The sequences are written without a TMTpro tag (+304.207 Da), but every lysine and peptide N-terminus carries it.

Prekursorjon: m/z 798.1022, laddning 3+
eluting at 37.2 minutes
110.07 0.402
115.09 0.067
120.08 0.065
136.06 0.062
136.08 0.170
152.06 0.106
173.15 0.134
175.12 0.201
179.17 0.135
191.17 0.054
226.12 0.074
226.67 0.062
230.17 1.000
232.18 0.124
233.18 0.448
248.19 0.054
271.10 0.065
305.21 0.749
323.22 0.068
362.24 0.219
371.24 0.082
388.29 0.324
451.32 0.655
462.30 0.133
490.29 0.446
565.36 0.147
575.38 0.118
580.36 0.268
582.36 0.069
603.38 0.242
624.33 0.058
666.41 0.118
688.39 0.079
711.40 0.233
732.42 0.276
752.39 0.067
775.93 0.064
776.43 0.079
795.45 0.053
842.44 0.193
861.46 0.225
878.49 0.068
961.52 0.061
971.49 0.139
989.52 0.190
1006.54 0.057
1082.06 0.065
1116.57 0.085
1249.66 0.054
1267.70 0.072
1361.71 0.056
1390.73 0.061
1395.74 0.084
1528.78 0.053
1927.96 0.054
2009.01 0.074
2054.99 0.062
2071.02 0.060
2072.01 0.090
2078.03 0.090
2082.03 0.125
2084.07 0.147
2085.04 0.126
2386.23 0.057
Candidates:
1. GQIEEQKEMMEK (confident)
Elemental formula: C84[13C]21H177N19[15N]6O32S2
Bonds covered: 11 of 11
Source protein: Pre-mRNA-processing factor 6 (PRPF6, O94906)
Measured neutral mass: 2391.285 Da
What each peak is: cleaved tag = 305.21, y1 = 451.32, b2 = 490.29, b4 = 732.42, y2 = 580.36, b3 = 603.38, y3 = 711.40, b5 = 861.46, b1 = 362.24, y4 = 842.44, b6 = 989.52, y5 = 971.49, a2 = 462.30, a3 = 575.38, b8²⁺+i = 776.43, b8²⁺ = 775.93, a6 = 961.52

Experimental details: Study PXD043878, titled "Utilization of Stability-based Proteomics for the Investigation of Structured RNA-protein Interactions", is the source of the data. Source species: Homo sapiens. Sample conditions: strain: LNCaP; material: nuclear lysate. Protein cleavage by trypsin. Instrument = Orbitrap Exploris 480; fragmentation = HCD.